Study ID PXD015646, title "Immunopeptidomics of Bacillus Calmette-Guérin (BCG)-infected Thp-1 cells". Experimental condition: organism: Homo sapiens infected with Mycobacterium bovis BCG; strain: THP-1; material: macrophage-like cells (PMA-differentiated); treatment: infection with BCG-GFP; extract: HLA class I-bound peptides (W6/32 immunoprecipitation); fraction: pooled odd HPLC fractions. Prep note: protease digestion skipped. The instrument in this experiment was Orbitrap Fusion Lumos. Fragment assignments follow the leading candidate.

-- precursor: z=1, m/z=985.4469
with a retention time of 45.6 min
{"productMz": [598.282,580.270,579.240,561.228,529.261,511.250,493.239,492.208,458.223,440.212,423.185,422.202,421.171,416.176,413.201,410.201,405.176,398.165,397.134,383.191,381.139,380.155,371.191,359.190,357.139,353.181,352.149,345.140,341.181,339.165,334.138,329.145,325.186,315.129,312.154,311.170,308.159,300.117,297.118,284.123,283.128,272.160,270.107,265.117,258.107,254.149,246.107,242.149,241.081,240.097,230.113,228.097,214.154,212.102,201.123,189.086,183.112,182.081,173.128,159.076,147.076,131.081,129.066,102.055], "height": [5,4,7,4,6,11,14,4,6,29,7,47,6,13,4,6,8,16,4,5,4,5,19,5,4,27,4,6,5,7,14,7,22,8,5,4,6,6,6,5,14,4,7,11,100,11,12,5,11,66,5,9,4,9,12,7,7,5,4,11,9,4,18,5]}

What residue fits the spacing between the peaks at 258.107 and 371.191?
Gap: 113.084 | Match: leucine or isoleucine (L/I) | Residue mass: 113.084

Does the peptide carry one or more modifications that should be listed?
Negative.

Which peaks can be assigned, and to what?
a1 (102.055), y1 (182.081), SAS-H2O internal (228.097), a2 (230.113), SAS internal (246.107), ISA-H2O internal (254.149), b2 (258.107), y2-H2O (265.117), ISA internal (272.160), y2 (283.128), y3-H2O (352.149), ISAS internal (359.190), b3 (371.191), b4-H2O (440.212), b4 (458.223), b5-H2O (511.250), b5 (529.261), b6-H2O (598.282)

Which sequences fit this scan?
#1 EQISASSTY (99%)

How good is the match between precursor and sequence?
Computed m/z 985.4473, giving -0.4 ppm error.

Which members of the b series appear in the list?
b2, b3, b4 and b5.

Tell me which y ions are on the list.
y1 and y2.